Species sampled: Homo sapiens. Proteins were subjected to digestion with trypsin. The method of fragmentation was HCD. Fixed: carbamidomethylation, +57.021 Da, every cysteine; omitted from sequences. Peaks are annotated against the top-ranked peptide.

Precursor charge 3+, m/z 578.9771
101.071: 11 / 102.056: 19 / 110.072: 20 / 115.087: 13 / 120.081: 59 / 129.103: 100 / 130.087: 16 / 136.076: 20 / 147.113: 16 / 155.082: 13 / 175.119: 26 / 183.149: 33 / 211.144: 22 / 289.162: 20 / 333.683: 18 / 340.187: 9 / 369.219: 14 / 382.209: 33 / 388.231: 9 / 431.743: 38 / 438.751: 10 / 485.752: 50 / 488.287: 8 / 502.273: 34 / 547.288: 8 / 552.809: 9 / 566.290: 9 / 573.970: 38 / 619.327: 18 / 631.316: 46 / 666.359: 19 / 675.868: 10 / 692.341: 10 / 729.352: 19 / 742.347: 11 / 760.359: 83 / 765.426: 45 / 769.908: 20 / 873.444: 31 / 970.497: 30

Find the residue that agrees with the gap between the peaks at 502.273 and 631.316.
They sit 129.043 apart, and that matches glutamate (E) (residue mass 129.043).

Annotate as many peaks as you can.
175.119  y1 +R
289.162  y2 +N
388.231  y3 +V
502.273  y4 +N
631.316  y5 +E
760.359  y6 +E
873.444  y7 +L
970.497  y8 +P
485.752  y8^2
666.359  b6
333.683  b6^2
765.426  b7 +V
431.743  b8^2 +P
488.287  b9^2 +L
552.809  b10^2 +E
742.347  y6-H2O
183.149  PL-CO internal
211.144  PL internal
340.187  PLE internal
102.056  Imm-E
110.072  Imm-H

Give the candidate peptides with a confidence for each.
#1 AKSHLEVPLEENVNR (prob. 0.99)

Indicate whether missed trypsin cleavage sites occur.
Yes: after K2 (1 in all).

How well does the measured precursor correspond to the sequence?
Calc. m/z 578.9760, error +2.0 ppm.